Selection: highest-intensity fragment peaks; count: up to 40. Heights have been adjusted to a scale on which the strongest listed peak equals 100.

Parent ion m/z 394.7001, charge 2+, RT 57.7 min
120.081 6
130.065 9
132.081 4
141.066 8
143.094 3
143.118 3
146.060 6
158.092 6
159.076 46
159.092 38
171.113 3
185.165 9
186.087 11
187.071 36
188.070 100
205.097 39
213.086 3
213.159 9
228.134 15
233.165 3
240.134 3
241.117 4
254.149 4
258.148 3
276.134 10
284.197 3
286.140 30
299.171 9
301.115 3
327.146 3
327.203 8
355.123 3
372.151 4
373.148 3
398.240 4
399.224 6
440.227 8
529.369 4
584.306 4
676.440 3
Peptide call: DAVLNAW
Estimated probability: 95%
Mods: none
Molecular formula: C36H53N9O11
Calculated monoisotopic mass: 787.3865 Da
Explained intensity: 62%
Backbone bonds with an ion: 5 of 6
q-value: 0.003
From protein: Pyruvate kinase PKM (Pkm, P52480)
Protein positions: 476-482
Organism: Mus musculus
Measured neutral mass: 787.386 Da
Residues whose order the peaks leave open: D1-A2
Assigned peaks:
120.081 6 n/a
130.065 9 n/a
132.081 4 n/a
141.066 8 n/a
143.094 3 n/a
143.118 3 internal-AV-CO
146.060 6 n/a
158.092 6 internal-NA-CO
159.076 46 a2
159.092 38 immonium W
171.113 3 internal-AV
185.165 9 internal-VL-CO
186.087 11 internal-NA
187.071 36 b2
188.070 100 n/a
205.097 39 y1
213.086 3 n/a
213.159 9 internal-VL
228.134 15 internal-LN
233.165 3 n/a
240.134 3 n/a
241.117 4 n/a
254.149 4 n/a
258.148 3 a3
276.134 10 y2
284.197 3 internal-AVL
286.140 30 b3
299.171 9 internal-LNA
301.115 3 n/a
327.146 3 n/a
327.203 8 internal-VLN
355.123 3 n/a
372.151 4 n/a
373.148 3 y3-NH3
398.240 4 internal-AVLN
399.224 6 b4
440.227 8 n/a
529.369 4 n/a
584.306 4 b6
676.440 3 n/a

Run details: Species listed for the study: Homo sapiens and Mus musculus. Conditions of this sample: strain: C57BL/6; material: cerebellum; genotype: Sacs knockout; extract: whole tissue lysate (8 M urea); method: Orbitrap Exploris 480. The protease used was trypsin. Frag. method: HCD.